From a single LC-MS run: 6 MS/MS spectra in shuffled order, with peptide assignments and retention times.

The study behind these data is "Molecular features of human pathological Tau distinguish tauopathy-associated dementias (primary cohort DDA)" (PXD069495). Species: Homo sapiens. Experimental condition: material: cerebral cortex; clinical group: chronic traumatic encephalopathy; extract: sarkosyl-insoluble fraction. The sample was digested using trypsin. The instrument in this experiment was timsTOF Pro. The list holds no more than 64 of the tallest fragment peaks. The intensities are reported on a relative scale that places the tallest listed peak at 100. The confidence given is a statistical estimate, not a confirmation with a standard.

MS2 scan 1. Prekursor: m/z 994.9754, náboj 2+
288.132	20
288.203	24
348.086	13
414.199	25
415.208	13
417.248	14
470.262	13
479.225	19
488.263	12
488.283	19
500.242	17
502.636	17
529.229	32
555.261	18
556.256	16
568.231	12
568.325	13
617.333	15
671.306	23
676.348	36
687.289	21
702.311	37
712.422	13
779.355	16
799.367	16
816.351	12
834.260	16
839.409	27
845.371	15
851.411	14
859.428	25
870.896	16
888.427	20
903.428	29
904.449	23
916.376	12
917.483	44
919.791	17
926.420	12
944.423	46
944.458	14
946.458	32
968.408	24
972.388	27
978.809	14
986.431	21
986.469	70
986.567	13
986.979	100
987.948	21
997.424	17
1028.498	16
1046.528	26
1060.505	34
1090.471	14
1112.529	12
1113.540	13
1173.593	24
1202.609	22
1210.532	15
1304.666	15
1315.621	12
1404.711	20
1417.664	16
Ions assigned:
288.203: y2 +LR
417.248: y3 +E
488.283: y4 +A
617.333: y5 +E
859.428: y7 +QN
946.458: y8 +S
1060.505: y9 +N
1173.593: y10 +L
851.411: y15(2+)
944.458: y16(2+) +W
288.132: b2 +TW
702.311: b6
816.351: b7 +N
555.261: b5-H2O
986.469: prec-NH3(2+)
Plausible peptides:
1. TWADVENLNSQNEAELR - confident
RT: 60.4 min

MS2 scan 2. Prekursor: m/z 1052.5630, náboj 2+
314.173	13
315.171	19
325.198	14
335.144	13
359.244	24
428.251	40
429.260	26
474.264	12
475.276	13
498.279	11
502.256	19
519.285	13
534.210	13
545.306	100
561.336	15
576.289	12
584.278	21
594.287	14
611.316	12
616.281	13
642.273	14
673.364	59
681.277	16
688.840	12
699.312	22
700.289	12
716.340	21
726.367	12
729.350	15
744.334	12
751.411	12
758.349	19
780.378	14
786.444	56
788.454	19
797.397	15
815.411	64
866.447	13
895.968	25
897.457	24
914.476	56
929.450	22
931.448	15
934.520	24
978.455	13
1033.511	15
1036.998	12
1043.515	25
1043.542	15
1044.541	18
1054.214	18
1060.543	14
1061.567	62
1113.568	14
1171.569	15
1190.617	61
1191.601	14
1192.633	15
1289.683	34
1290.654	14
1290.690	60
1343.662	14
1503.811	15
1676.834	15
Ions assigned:
359.244: y3 +LAR
474.264: y4 +D
545.306: y5 +A
673.364: y6 +Q
786.444: y7 +L
1061.567: y9 +QF
1190.617: y10 +E
1289.683: y11 +V
1676.834: y14 +C[Propionamide]NV
315.171: b3 +NTV
428.251: b4 +L
716.340: b6 +C[Propionamide]N
815.411: b7 +V
914.476: b8 +V
1043.515: b9 +E
1171.569: b10 +Q
1044.541: y9-NH3
584.278: b5-H2O
699.312: b6-NH3
797.397: b7-H2O
897.457: b8-NH3
1043.542: prec-H2O(2+)
Plausible peptides:
1. NTVLC[Propionamide]NVVEQFLQADLAR - probable
RT: 101.8 min

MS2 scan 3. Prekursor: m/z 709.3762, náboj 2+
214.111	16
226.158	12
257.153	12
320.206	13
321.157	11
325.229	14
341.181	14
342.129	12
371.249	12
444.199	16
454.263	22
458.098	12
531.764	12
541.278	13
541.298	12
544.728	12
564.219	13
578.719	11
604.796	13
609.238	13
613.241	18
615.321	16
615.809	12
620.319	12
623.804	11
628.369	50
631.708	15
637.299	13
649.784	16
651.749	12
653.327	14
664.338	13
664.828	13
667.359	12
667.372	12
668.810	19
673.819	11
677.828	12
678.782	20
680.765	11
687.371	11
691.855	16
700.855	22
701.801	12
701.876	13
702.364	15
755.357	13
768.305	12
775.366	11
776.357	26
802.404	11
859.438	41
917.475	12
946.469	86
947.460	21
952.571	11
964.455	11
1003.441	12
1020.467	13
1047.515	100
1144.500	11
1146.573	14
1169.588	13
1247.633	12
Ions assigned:
628.369: y6
802.404: y7 +C[Propionamide]
859.438: y8 +G
946.469: y9 +S
1047.515: y10 +T
1146.573: y11 +V
1247.633: y12 +T
615.321: y12-H2O(2+)
615.809: y12-NH3(2+)
454.263: b5-H2O
541.298: b6-H2O
700.855: prec-NH3(2+)
Plausible peptides:
1. IGTVTSGC[Propionamide]PSPSLK - confident
RT: 37.2 min

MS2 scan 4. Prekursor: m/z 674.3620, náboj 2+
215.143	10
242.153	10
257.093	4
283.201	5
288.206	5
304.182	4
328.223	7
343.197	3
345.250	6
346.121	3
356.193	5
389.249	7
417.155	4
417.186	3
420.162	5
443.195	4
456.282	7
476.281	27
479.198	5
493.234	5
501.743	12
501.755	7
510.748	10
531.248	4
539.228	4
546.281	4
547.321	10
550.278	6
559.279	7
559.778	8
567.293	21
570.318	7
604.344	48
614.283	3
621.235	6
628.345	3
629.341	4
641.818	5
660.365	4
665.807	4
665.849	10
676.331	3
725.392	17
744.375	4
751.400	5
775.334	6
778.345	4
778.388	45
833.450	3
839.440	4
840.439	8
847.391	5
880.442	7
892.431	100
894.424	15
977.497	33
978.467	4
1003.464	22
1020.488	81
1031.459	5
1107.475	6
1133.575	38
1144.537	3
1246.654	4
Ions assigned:
288.206: y2 +IR
389.249: y3 +T
476.281: y4 +S
547.321: y5 +A
604.344: y6 +G
778.388: y7 +C[Propionamide]
892.431: y8 +N
1020.488: y9 +Q
510.748: y9(2+)
1133.575: y10 +I
567.293: y10(2+)
1246.654: y11 +L
215.143: b2 +TL
328.223: b3 +I
456.282: b4 +Q
570.318: b5 +N
744.375: b6 +C[Propionamide]
1003.464: y9-NH3
501.743: y9-H2O(2+)
665.849: prec-NH3(2+)
242.153: int. IQ
346.121: int. NC[Propionamide]G
356.193: int. IQN
417.155: int. QNC[Propionamide]
Plausible peptides:
1. TLIQNC[Propionamide]GASTIR - confident
RT: 35.2 min

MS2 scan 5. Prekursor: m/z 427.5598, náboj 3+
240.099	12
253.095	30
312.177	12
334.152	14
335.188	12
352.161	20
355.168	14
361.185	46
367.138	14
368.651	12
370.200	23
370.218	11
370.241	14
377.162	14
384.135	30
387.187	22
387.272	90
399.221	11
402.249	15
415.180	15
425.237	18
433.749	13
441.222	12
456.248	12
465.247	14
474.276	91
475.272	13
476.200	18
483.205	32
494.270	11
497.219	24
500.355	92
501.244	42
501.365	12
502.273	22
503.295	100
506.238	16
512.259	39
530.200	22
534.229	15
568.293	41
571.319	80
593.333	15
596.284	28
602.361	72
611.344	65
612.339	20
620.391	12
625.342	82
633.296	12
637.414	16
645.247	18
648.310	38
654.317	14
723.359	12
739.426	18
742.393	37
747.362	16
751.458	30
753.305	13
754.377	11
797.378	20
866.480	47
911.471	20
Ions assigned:
387.272: y3 +VIR
500.355: y4 +I
637.414: y5 +H
751.458: y6 +N
866.480: y7 +D
433.749: y7(2+)
502.273: y8(2+) +H
335.188: y8(3+)
530.200: b5
370.241: y3-NH3
620.391: y5-NH3
425.237: y7-NH3(2+)
367.138: int. HDN
Plausible peptides:
1. GGYHDNHIVIR - confident
RT: 16.5 min

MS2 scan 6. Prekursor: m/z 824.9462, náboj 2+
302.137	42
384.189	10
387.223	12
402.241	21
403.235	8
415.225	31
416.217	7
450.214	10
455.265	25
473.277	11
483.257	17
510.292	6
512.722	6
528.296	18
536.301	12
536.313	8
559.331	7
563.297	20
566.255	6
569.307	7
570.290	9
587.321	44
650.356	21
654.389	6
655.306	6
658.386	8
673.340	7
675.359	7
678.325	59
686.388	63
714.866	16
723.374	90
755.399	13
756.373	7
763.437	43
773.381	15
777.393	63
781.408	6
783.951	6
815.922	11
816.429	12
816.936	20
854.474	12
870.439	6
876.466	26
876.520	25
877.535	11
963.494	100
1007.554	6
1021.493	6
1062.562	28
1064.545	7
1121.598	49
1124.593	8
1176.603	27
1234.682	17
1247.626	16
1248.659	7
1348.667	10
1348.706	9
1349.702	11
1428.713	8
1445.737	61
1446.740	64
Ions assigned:
536.313: y4
650.356: y5 +N
763.437: y6 +L
876.520: y7 +L
1007.554: y8 +M
1121.598: y9 +N
1234.682: y10 +I
302.137: b3 +SVD
415.225: b4 +I
528.296: b5 +I
773.381: b7 +NM
510.292: b5-H2O
756.373: b7-NH3
387.223: a4
816.429: prec-NH3(2+)
816.936: prec-NH3(2+)+i
Plausible peptides:
1. SVDIINMLLNFEIK - probable
RT: 103.7 min